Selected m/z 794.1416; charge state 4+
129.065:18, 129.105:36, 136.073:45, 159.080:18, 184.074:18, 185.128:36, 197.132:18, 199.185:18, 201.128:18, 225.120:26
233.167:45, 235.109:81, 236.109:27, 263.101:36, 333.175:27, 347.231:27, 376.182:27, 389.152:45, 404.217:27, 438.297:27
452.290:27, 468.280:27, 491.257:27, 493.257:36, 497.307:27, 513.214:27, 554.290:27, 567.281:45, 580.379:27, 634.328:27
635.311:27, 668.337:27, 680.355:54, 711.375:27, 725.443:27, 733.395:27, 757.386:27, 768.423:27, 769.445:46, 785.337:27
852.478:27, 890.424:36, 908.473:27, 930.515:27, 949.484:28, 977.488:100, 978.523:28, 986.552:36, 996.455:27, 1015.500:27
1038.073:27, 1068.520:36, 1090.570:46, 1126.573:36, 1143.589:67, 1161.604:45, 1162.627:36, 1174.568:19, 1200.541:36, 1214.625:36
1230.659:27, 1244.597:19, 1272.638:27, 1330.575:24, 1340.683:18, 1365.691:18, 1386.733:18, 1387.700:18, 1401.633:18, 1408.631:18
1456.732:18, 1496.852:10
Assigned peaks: 185.128 (b2), 493.257 (b8^2), 733.395 (b14-H2O^2), 768.423 (y6), 908.473 (y8-H2O), 1068.520 (y9-H2O), 1126.573 (b10-NH3), 1143.589 (b10), 1272.638 (y11)
Top candidate: IAERC(cam)KNLSAIGLGEC(cam)EVSC(cam)SAFVEFVK
Conf.: tentative, 60%
Lower-ranked matches: none of these (tentative, 40%)

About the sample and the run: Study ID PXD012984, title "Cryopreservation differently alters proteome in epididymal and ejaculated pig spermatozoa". The sample was obtained from Sus scrofa domesticus. Conditions of this sample: material: spermatozoa. Digest: trypsin. MS/MS acquired on TripleTOF 5600.